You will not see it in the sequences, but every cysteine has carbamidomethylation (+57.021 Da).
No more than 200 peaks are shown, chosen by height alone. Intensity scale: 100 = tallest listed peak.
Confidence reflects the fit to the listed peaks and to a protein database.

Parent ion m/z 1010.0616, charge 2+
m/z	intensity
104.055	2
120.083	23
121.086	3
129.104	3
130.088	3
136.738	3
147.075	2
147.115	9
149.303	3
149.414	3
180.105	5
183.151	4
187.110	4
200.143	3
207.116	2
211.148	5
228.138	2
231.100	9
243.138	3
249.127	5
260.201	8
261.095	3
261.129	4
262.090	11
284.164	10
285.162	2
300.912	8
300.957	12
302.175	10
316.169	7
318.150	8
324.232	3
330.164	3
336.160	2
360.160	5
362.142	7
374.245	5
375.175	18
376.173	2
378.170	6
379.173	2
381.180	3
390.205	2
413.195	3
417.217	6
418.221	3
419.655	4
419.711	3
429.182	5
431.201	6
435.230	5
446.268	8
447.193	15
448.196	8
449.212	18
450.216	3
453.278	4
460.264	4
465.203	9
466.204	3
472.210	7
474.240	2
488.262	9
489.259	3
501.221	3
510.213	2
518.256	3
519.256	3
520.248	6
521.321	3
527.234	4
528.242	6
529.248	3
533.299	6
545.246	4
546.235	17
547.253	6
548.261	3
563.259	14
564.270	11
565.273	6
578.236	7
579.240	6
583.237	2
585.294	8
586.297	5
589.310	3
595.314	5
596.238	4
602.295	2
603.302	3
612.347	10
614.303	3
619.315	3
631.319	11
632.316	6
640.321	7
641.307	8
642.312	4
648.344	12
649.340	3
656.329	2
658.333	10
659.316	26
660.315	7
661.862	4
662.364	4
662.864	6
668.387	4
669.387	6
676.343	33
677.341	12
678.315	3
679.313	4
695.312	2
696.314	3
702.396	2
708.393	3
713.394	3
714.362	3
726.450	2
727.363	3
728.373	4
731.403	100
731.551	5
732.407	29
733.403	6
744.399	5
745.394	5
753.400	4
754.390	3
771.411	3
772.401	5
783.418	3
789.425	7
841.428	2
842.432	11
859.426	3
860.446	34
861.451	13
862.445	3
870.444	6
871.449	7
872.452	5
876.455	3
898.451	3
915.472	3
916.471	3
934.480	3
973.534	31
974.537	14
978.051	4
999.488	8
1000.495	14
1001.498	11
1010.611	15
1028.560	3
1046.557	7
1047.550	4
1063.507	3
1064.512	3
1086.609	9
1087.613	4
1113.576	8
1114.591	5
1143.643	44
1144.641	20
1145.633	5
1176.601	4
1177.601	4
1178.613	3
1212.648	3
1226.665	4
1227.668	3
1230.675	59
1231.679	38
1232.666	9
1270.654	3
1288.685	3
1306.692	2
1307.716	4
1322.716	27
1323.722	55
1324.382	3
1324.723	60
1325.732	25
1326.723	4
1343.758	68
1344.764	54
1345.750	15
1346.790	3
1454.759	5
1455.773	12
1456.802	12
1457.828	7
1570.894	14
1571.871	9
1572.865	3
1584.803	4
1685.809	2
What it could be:
1) STLM(+15.99)NILSGLLEPTSGEIK - 90%
Mods: oxidation on M4; Precursor mass error: +23.8 ppm; Matched intensity: 51%; Backbone bonds with an ion: 14 of 18; Observed mass: 2018.109 Da; Residues whose order the peaks leave open: S1-L3, P13-T14, G16-E17
Interpreted peaks:
731.40: y7
1343.76: y13
1230.68: y12
1344.76: y13 M+1
1143.64: y11
1231.68: y12 M+1
860.45: y8
676.34: b6
973.53: y9
732.41: y7 M+1
659.32: b6-NH3
1144.64: y11 M+1
375.18: int(LM(+15.99)N)
449.21: b4
546.24: b5-NH3
563.26: b5
1570.89: y15
974.54: y9 M+1
861.45: y8 M+1
677.34: b6 M+1
648.34: a6
262.09: int(M(+15.99)N)
842.43: y8-H2O
612.35: b6-CH4SO
284.16: b3-H2O
658.33: b6-H2O
302.18: b3
488.26: int(LM(+15.99)NI)
147.12: y1
1086.61: y10
260.20: y2
446.27: y4
585.29: int(PTSGEI)
472.21: int(PTSGE)
789.43: b7
660.32: b6-NH3 M+1
533.30: y5
431.20: b4-H2O
772.40: b7-NH3
586.30: int(PTSGEI) M+1
1087.61: y10 M+1
545.25: b5-H2O
261.13: int(LM(+15.99))
978.05: precursor-CH4SO++
453.28: int(LLEP)
129.10: y1-H2O
1028.56: b10-H2O
713.39: y7-H2O
1288.69: b12
859.43: b8-NH3
916.47: b9-H2O M+1
243.14: int(LE)
771.41: b7-H2O
200.14: int(NI-CO)
450.22: b4 M+1
130.09: y1-NH3
876.46: b8
915.47: b9-H2O
104.06: Imm-M
228.14: int(NI)
Likely interfering peptide: VSFTEMPLIESDFFNIK (2+, m/z 1009.02): b2 187.11, y3 374.25, b4 435.23, b5 564.27, y5 668.39, b6 695.31, y6 783.42, y7 870.44, y8 999.49, y11 1322.72

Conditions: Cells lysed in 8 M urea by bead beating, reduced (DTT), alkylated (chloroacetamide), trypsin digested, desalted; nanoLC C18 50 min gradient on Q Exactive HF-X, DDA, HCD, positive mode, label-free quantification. The sample: material: bacterial cells; medium: meat simulation medium; time: exponential growth phase. For digestion, trypsin was used. Setup: Q Exactive HF-X, HCD.